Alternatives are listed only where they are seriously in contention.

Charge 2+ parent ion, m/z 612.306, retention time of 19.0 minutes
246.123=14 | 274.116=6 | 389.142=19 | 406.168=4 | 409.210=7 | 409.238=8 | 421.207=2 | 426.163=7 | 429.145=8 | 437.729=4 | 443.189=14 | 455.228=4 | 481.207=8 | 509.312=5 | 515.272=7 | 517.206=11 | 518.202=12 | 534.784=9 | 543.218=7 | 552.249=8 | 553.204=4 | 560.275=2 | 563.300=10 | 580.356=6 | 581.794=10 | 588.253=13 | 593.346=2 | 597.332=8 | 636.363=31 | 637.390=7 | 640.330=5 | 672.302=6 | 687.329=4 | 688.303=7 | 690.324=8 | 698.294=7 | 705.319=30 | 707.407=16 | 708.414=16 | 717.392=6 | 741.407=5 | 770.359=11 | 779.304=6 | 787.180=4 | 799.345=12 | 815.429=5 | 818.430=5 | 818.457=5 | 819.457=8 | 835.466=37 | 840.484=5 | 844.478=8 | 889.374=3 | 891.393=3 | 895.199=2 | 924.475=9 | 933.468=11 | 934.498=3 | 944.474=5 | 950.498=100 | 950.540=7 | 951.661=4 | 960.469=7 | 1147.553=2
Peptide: SWDQAGAVYVK [near certain, 99%]
Modifications: none
Chemical formula: C56H82N14O17
Bond coverage: 5 of 10
Observed mass: 1222.597 Da
Stretches of unproven order: S1-W2, G6-V8, Y9-K11
Matched peaks: 246.12 a2+ | 274.12 b2+ | 389.14 b3+ | 409.24 y3+ | 517.21 b4+ | 560.28 y10-NH3++ | 588.25 b5+ | 636.36 y6+ | 698.29 b7-H2O+ | 707.41 y7+ | 818.43 y8-NH3+ | 835.47 y8+ | 933.47 y9-NH3+ | 950.50 y9+

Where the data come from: Sample organism: Nicotiana benthamiana. The sample: material: leaf; treatment: TurboID-EYFP-p14 (bait); extract: streptavidin enrichment of biotinylated proteins; dose: 200 µM biotin; time: 40 h post-infiltration plus 6 h biotin; method: timsTOF Pro 2, DDA. The protease used was trypsin.